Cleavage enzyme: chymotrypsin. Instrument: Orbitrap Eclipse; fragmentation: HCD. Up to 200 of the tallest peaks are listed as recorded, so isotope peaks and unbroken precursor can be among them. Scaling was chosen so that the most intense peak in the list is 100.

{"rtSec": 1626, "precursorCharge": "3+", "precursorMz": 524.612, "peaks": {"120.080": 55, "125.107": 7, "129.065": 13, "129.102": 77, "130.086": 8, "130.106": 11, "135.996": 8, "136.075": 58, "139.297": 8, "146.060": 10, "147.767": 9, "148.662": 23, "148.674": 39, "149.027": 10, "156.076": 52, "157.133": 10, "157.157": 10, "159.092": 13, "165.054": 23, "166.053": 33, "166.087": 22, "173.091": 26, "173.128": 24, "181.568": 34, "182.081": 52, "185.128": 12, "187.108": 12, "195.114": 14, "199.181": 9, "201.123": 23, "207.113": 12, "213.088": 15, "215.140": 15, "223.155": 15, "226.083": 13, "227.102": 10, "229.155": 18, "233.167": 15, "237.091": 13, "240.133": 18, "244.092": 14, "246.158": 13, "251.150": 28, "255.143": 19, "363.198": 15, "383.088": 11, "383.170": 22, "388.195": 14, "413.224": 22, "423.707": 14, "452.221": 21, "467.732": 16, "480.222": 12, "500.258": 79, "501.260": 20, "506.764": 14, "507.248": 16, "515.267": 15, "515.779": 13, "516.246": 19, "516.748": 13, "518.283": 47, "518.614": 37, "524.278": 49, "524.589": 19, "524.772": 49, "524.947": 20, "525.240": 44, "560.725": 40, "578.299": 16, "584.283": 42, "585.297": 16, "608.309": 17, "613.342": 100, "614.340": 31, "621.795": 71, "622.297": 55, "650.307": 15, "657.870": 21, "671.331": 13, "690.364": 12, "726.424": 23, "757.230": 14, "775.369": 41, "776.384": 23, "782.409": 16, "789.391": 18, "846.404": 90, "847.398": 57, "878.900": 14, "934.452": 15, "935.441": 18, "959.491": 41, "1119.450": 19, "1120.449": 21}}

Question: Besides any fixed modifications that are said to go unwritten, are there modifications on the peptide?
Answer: Yes, list oxidation on M2.

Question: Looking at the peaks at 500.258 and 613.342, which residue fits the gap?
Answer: The residue mass of leucine or isoleucine (L/I) is 113.084, which matches the gap of 113.084.

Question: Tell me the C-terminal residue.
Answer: Histidine (H)

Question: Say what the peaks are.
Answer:
- y1, 156.076
- b3^2, 195.114
- y3^2, 207.113
- y3, 413.224
- b8^2, 423.707
- y4, 500.258
- y4 iso1, 501.260
- y5, 613.342
- y5 iso1, 614.340
- y6, 726.424
- b7, 775.369
- b8-CH4SO, 782.409
- b8, 846.404
- b9, 959.491

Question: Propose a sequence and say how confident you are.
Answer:
1) KM[+15.9949]IEEAGAIISTRH (confidence 0.99)

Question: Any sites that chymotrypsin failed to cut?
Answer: Missed cleavages: none.

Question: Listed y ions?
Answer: y1, y3, y4, y5 and y6.

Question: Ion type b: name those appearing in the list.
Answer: b3, b7, b8 and b9.

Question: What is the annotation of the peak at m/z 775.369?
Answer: The annotation at m/z 775.369 is b7, which stands for the first 7 residues (KMIEEAG), charge 1+.